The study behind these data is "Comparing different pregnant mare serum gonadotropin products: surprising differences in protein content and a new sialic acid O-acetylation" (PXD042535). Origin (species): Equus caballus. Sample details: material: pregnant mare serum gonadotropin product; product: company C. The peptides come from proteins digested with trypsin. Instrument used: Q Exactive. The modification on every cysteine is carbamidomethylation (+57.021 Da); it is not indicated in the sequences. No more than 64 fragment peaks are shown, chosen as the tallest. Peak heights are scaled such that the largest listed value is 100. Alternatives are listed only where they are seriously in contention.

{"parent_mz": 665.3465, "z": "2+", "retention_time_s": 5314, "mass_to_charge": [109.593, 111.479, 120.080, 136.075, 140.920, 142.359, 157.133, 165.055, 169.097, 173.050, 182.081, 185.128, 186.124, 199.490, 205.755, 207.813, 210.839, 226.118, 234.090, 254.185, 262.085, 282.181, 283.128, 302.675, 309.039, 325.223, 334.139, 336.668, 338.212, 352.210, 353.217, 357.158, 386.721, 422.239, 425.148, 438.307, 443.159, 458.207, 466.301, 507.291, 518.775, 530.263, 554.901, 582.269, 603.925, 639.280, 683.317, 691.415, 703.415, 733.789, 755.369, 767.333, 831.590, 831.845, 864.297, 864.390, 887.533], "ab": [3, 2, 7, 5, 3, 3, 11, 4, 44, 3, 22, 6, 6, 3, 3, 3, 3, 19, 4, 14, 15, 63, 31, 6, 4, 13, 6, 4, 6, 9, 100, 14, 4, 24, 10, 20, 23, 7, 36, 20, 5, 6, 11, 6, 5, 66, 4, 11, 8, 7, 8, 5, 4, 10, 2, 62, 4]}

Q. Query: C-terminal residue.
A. Tyrosine (Y)

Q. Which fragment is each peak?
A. y1+ +Y 182.081 | y2+ +T 283.128 | y3+ +C 443.159 | y5+ +PV 639.280 | y6+ +Q 767.333 | y7+ +P 864.390 | b2+ +AL 185.128 | b3+ +P 282.181 | b4+ +A 353.217 | b5+ +I 466.301 | b7+ +PQ 691.415 | b9+ +PV 887.533 | y3-H2O+ 425.148 | a2+ 157.133 | a3+ 254.185 | a4+ 325.223 | a5+ 438.307 | internal-PA 169.097 | internal-PQ 226.118 | internal-CT-CO 234.090 | internal-CT 262.085 | internal-PVC 357.158 | internal-PQPV 422.239 | internal-PVCT 458.207 | internal-PAIPQ 507.291 | internal-PQPVC 582.269 | internal-PQPVCT 683.317 | immonium Y 136.075

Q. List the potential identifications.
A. ALPAIPQPVCTY, 99%